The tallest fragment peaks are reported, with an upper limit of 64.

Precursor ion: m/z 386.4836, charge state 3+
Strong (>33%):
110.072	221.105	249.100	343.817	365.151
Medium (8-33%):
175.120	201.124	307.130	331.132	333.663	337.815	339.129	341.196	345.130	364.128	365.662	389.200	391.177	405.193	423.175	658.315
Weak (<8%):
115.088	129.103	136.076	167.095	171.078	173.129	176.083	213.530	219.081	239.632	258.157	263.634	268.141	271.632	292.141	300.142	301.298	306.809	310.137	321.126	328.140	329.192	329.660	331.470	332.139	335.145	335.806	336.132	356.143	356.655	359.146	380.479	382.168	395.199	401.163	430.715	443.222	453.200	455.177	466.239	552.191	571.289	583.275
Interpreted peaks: 365.151 is precursor-CH4SO+++, 249.100 is b2, 221.105 is a2, 110.072 is imm H, 175.120 is y1, 364.128 is b3, 423.175 is y7-CH4SO++, 405.193 is y3-CH4SO, 345.130 is b6++, 258.157 is y2-CH4SO, 336.132 is a3, 552.191 is b5, 300.142 is y5-CH4SO++, 455.177 is y7++, 380.479 is precursor-H2O+++, 332.139 is y5++
Match: [-17.0265]-QHDMGHM[+15.9949]M[+15.9949]R (about even) / [-17.0265]-QHDM[+15.9949]GHM[+15.9949]MR (less likely) / [-17.0265]-QHDM[+15.9949]GHMM[+15.9949]R (less likely)
Localization is not certain.
Protein: Fibronectin (FN1, P02751); Protein positions: 487-495; Taxon: Homo sapiens

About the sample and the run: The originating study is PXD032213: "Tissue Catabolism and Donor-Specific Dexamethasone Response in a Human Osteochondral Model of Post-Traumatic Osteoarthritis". Organism(s): Homo sapiens. Conditions of this sample: material: explant culture medium; clinical group: normal (Collins grade 0-1); treatment: no treatment; time: pooled medium days 3-21; medium: low-glucose phenol red-free DMEM. Protein digestion was performed with trypsin. Instrument and fragmentation method: Q Exactive HF-X, HCD.